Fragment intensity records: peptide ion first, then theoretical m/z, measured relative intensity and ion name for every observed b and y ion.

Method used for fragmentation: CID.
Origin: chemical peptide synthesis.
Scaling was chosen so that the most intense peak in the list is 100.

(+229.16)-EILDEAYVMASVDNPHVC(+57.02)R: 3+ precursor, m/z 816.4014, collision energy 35
    (900.488, 100) [b6+]
    (1063.551, 92) [b7+]
    (1137.043, 85) [b18++]
    (668.330, 83) [y5+]
    (897.400, 80) [y7+]
    (1057.027, 65) [b17++]
    (931.912, 62) [y16++]
    (996.468, 62) [y8+]
    (1083.500, 58) [y9+]
    (1162.619, 52) [b8+]
    (782.373, 50) [y6+]
    (1007.493, 50) [b16++]
    (1154.537, 38) [y10+]
    (1285.578, 30) [y11+]
    (829.450, 25) [b5+]
    (335.150, 22) [y2+]
    (700.408, 22) [b4+]
    (542.254, 20) [y9++]
    (643.292, 20) [y11++]
    (434.218, 18) [y3+]
    (571.277, 18) [y4+]
    (577.772, 18) [y10++]
    (774.358, 18) [y13++]
    (472.297, 15) [b2+]
    (286.142, 12) [y4++]
    (391.690, 10) [y6++]
    (585.381, 10) [b3+]
    (692.827, 10) [y12++]
    (988.454, 10) [y17++]
    (1293.660, 10) [b9+]
    (1364.697, 10) [b10+]
    (1044.996, 8) [y18++]
    (1665.824, 8) [b13+]
    (359.213, 5) [b1+]
    (449.203, 5) [y7++]
    (498.738, 5) [y8++]
    (874.398, 5) [y15++]
    (1384.646, 5) [y12+]

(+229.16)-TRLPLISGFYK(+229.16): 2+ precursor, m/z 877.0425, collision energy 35
    (1153.682, 100) [y8+]
    (830.461, 71) [y5+]
    (1266.766, 49) [y9+]
    (376.276, 41) [y1+]
    (539.339, 40) [y2+]
    (487.319, 37) [b2+]
    (743.429, 35) [y4+]
    (1377.809, 31) [b10+]
    (923.624, 28) [b6+]
    (943.545, 26) [y6+]
    (1214.746, 23) [b9+]
    (810.540, 19) [b5+]
    (600.403, 18) [b3+]
    (686.407, 17) [y3+]
    (711.937, 11) [y10++]
    (1010.656, 11) [b7+]
    (1067.677, 10) [b8+]
    (607.877, 7) [b9++]
    (689.408, 7) [b10++]
    (331.218, 6) [b1+]
    (1056.629, 5) [y7+]
    (697.456, 4) [b4+]
    (528.818, 3) [y7++]
    (534.342, 3) [b8++]
    (577.345, 2) [y8++]
    (633.887, 2) [y9++]
    (1422.867, 2) [y10+]
    (505.832, 1) [b7++]

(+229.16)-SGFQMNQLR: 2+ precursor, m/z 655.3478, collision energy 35
    (1022.493, 100) [b7+]
    (1135.577, 98) [b8+]
    (521.292, 80) [b3+]
    (993.493, 78) [y8+]
    (780.391, 76) [b5+]
    (649.351, 73) [b4+]
    (894.434, 66) [b6+]
    (789.404, 47) [y6+]
    (317.202, 35) [b1+]
    (374.224, 31) [b2+]
    (530.305, 29) [y4+]
    (936.472, 28) [y7+]
    (661.345, 22) [y5+]
    (416.262, 21) [y3+]
    (288.203, 17) [y2+]
    (497.250, 6) [y8++]
    (468.740, 5) [y7++]
    (331.176, 4) [y5++]
    (395.205, 3) [y6++]

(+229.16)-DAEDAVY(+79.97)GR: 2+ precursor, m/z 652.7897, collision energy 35
    (645.276, 100) [y5+]
    (660.304, 72) [b4+]
    (960.382, 42) [y8+]
    (830.409, 26) [b6+]
    (345.197, 25) [b1+]
    (545.277, 24) [b3+]
    (731.341, 17) [b5+]
    (760.303, 17) [y6+]
    (475.170, 11) [y3+]
    (416.234, 10) [b2+]
    (1130.460, 10) [b8+]
    (1073.439, 7) [b7+]
    (574.238, 6) [y4+]
    (232.140, 2) [y2+]
    (889.345, 2) [y7+]

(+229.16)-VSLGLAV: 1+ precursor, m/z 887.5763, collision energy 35
    (770.497, 100) [b6+]
    (699.460, 93) [b5+]
    (586.376, 43) [b4+]
    (529.355, 20) [b3+]
    (416.271, 15) [b2+]
    (329.239, 11) [b1+]

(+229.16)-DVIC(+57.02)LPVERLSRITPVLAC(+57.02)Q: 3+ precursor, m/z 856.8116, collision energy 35
    (1112.619, 100) [y19++]
    (707.403, 75) [y12++]
    (821.459, 48) [y14++]
    (830.464, 37) [b5+]
    (1063.085, 37) [y18++]
    (656.368, 29) [b9++]
    (717.380, 29) [b4+]
    (345.197, 27) [b1+]
    (1131.664, 25) [b18++]
    (687.349, 23) [y6+]
    (1006.543, 23) [y17++]
    (834.477, 21) [b12++]
    (1155.628, 21) [b8+]
    (444.266, 19) [b2+]
    (557.350, 17) [b3+]
    (1096.145, 17) [b17++]
    (926.527, 15) [y16++]
    (307.107, 12) [y2+]
    (1039.603, 12) [b16++]
    (1257.698, 12) [y11+]
    (1026.586, 10) [b7+]
    (712.910, 8) [b10++]
    (756.426, 8) [b11++]
    (869.985, 8) [y15++]
    (927.517, 8) [b6+]
    (771.925, 6) [y13++]
    (1057.582, 6) [y9+]
    (1144.614, 6) [y10+]
    (491.228, 4) [y4+]
    (788.397, 4) [y7+]
    (990.069, 4) [b15++]
    (1211.679, 4) [b19++]
    (378.144, 2) [y3+]
    (529.295, 2) [y9++]
    (629.353, 2) [y11++]
    (891.019, 2) [b13++]
    (901.481, 2) [y8+]

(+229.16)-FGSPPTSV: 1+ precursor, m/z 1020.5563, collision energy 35
    (500.271, 100) [y5+]
    (521.292, 87) [b3+]
    (903.477, 50) [b7+]
    (816.445, 33) [b6+]
    (434.260, 17) [b2+]
    (377.239, 16) [b1+]
    (403.219, 5) [y4+]
    (618.345, 3) [b4+]
    (587.304, 2) [y6+]
    (644.325, 2) [y7+]
    (715.398, 1) [b5+]

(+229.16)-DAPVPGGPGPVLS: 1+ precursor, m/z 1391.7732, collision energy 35
    (780.425, 100) [y9+]
    (1286.731, 74) [b12+]
    (612.355, 54) [b4+]
    (823.451, 39) [b7+]
    (1173.646, 36) [b11+]
    (976.546, 21) [y11+]
    (1047.583, 17) [y12+]
    (977.525, 16) [b9+]
    (766.430, 15) [b6+]
    (569.329, 11) [y6+]
    (513.287, 10) [b3+]
    (626.351, 9) [y7+]
    (416.234, 6) [b2+]
    (709.408, 2) [b5+]
    (879.493, 2) [y10+]
    (920.504, 2) [b8+]
    (1074.578, 2) [b10+]
    (683.372, 1) [y8+]

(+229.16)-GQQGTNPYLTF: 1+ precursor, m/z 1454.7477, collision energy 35
    (815.421, 100) [b6+]
    (1188.621, 99) [b9+]
    (1289.669, 73) [b10+]
    (1075.537, 61) [b8+]
    (701.378, 14) [b5+]
    (543.309, 10) [b3+]
    (912.446, 9) [y8+]
    (600.330, 5) [b4+]
    (1040.505, 3) [y9+]
    (640.334, 2) [y5+]
    (415.250, 1) [b2+]
    (1168.563, 1) [y10+]

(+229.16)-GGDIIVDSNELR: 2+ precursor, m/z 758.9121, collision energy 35
    (618.321, 100) [y5+]
    (899.504, 83) [b7+]
    (459.240, 42) [b3+]
    (1058.584, 37) [y9+]
    (685.408, 24) [b5+]
    (288.203, 16) [y2+]
    (572.324, 16) [b4+]
    (733.348, 15) [y6+]
    (784.477, 15) [b6+]
    (1229.621, 15) [b10+]
    (832.416, 11) [y7+]
    (945.500, 9) [y8+]
    (1342.705, 7) [b11+]
    (1230.632, 6) [y11+]
    (287.192, 5) [b1+]
    (615.820, 5) [y11++]
    (529.796, 4) [y9++]
    (344.213, 3) [b2+]
    (986.536, 3) [b8+]
    (1100.578, 3) [b9+]
    (416.712, 2) [y7++]
    (417.246, 2) [y3+]
    (531.289, 2) [y4+]
    (587.309, 2) [y10++]
    (473.254, 1) [y8++]
    (1173.611, 1) [y10+]